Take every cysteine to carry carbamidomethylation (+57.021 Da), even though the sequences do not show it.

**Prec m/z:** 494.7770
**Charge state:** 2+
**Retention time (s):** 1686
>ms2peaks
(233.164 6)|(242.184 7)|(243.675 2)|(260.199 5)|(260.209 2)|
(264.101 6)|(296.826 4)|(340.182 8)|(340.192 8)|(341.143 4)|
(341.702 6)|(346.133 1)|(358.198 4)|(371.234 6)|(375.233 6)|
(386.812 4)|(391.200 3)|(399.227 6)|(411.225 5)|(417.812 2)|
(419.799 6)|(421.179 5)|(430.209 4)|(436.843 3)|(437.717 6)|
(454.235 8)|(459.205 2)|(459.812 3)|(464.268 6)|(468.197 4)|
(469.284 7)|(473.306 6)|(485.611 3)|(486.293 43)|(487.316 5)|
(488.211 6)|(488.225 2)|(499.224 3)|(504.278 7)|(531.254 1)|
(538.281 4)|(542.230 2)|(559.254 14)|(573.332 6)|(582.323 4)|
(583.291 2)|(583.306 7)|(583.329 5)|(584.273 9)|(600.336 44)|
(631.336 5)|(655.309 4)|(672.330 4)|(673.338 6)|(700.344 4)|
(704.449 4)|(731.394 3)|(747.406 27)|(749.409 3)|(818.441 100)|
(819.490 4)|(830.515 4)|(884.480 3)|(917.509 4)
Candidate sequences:
1. AVAFNPELK	very strong
Molecular formula: C46H73N11O13; Theoretical neutral mass: 987.5389 Da; Explained intensity: 48%; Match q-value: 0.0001; Protein match: Cfa, cyclopropane-fatty-acyl-phospholipid synthase (cfa, Q57ER6); Residues: 50-58; Measured neutral mass: 987.539 Da
Fragment annotation: 260.199 y2+, 486.293 y4+, 600.336 y5+, 747.406 y6+, 818.441 y7+, 917.509 y8+, 582.323 y5-H2O+, 583.306 y5-NH3+, 583.291 b6-NH3+, 430.209 int(AFNP)

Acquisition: The analysed material came from Brucella abortus. Experimental condition: material: cell lysate; extract: Strep-tag affinity pull-down of MpcA (MagStrep XT beads). The peptides come from proteins digested with trypsin. MS/MS acquired on timsTOF Pro.